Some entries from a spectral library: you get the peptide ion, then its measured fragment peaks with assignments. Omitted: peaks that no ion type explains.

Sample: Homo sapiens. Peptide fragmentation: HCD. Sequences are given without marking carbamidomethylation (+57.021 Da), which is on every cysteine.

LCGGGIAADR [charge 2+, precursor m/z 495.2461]
86.0970	999	L/I immonium
133.0430	75	C(cam) immonium
175.1189	193	y1
218.0591	59	CG internal
246.1267	126	a2
274.1217	142	b2
275.0814	37	CGG internal
290.1452	21	y2
332.1036	37	CGGG internal
361.1813	52	y3
417.1909	33	a5
429.6985	46	y9-H2O++
430.1919	67	y9-NH3++
432.2198	175	y4
438.7031	121	y9++
445.1876	20	b5
545.3026	43	y5
602.3303	63	y6
659.3468	153	y7
699.3446	23	y8-NH3
716.3676	835	y8
876.4015	167	y9
Match confidence: confident, 98%

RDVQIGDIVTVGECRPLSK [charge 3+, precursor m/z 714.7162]
129.1022	115	y1-H2O
130.0859	49	y1-NH3
147.1125	88	y1
173.1277	116	VT-CO internal
183.1133	68	VT-H2O internal
183.1490	108	PL-CO internal
201.1231	87	VT internal
211.1438	47	PL internal
234.1446	129	y2
286.1394	92	IGD internal
306.6758	39	b5++
380.7092	50	y6++
392.6994	116	b7++
444.2805	82	y4
449.2426	63	b8++
449.7413	69	b8++ isotope
473.7397	116	y8++
498.7777	47	b9++
499.2627	213	b4
523.2761	140	y9++
540.2947	133	b10-H2O++
549.2988	169	b10++
573.7999	174	y10++
612.3479	88	b5
623.3352	103	y11++
669.3640	53	b6
708.7133	58	parent-H2O+++
709.0457	101	parent-NH3+++
760.4128	174	y6
784.3922	999	b7
849.9308	84	b15++
889.4581	131	y7
897.4758	689	b8
928.4607	62	y8-H2O
929.4684	67	y8-H2O isotope
946.4759	838	y8
996.5483	259	b9
998.5279	92	b18++
1045.5465	290	y9
1079.5802	152	b10-H2O
1097.5953	133	b10
1146.5925	551	y10
1245.6581	105	y11
Match confidence: confident, 99%

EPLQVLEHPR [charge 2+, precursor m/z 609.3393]
110.0723	27	H immonium
112.0877	14	R-NH3 immonium
175.1207	120	y1
199.1091	42	a2
209.0941	145	b2-H2O
211.1461	24	PL internal
242.1517	361	LQ internal
255.1479	31	y2-NH3
272.1735	552	y2
322.1799	26	b3-H2O
326.1880	23	y5++
339.2055	340	PLQ internal
375.7193	26	y6++
380.1958	30	LEH internal
392.2116	30	y3-NH3
409.2330	482	y3
430.7437	82	y7-H2O++
431.2388	122	y7-NH3++
438.2748	27	PLQV internal
450.2368	360	b4-H2O
468.2484	31	b4
496.2928	41	y8++
520.2667	39	y4-H2O
538.2758	402	y4
544.8212	51	y9++
549.3083	270	b5-H2O
567.3188	25	b5
600.3350	435	parent-H2O++
634.3362	30	y5-NH3
651.3617	999	y5
662.3943	33	b6-H2O
750.4327	681	y6
861.4669	101	y7-NH3
878.4950	305	y7
928.4847	34	b8-H2O
991.5789	172	y8
Match confidence: confident, 99%

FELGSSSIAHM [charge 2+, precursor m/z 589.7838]
110.0724	141	H immonium
120.0818	935	F immonium
157.0618	103	SS-H2O internal
175.0727	77	SS internal
209.1062	82	AH internal
249.1251	999	a2
269.1092	43	y2-H2O
277.1200	896	b2
287.1192	324	y2
358.1556	209	y3
471.2404	40	y4
558.2733	84	y5
645.3062	128	y6
732.3361	136	y7
771.3467	67	y8-H2O
789.3563	456	y8
884.4303	67	y9-H2O
902.4452	605	y9
1031.4917	52	y10
Match confidence: confident, 99%

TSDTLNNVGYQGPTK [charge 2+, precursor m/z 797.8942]
189.0881	89	b2
217.0818	48	DT internal
286.1044	108	b3-H2O
304.1168	74	b3
345.2148	83	y3
387.1537	81	b4-H2O
402.2373	276	y4
405.1634	183	b4
500.2407	60	b5-H2O
513.2709	61	y5-NH3
518.2472	71	b5
530.2939	88	y5
693.3608	84	y6
750.3830	999	y7
849.4523	280	y8
963.4905	289	y9
1060.5061	74	y10-NH3
1077.5414	602	y10
1190.6223	152	y11
Match confidence: confident, 99%